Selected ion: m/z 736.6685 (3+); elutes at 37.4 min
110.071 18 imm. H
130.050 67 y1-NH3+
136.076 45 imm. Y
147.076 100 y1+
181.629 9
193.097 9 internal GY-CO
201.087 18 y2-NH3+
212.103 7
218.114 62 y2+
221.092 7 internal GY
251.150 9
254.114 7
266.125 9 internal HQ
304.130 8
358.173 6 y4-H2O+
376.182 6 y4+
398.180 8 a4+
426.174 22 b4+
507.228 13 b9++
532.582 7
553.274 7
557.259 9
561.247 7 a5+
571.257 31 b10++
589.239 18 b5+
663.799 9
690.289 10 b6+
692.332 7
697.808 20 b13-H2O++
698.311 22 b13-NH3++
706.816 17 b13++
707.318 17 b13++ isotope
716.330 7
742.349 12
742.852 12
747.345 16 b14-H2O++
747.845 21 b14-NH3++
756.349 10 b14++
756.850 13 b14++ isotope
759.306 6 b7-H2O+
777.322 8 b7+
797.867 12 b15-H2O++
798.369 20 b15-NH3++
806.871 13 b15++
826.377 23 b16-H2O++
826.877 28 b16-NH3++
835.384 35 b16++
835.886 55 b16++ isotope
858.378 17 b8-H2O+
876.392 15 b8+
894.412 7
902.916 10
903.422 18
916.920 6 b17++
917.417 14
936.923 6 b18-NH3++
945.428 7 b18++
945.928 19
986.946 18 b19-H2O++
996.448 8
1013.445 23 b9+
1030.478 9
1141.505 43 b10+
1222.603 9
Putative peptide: SNSHYTSVHQPSSVTGYGTAQ
Estimated confidence: 0.99
Runners-up: none close
PTMs: none
Explained intensity: 82%
Cleavages seen: 15 of 20
Observed mass: 2206.984 Da
Cleavage: one end was not made by the enzyme

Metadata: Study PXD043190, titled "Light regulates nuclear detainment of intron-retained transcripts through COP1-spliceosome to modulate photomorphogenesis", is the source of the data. Organism of origin: Arabidopsis thaliana. Experimental condition: genotype: DCS3 overexpression (HA tag); treatment: immunoprecipitation bait DCS3 (HA tag). Protease used: trypsin. Setup: Orbitrap Fusion, HCD.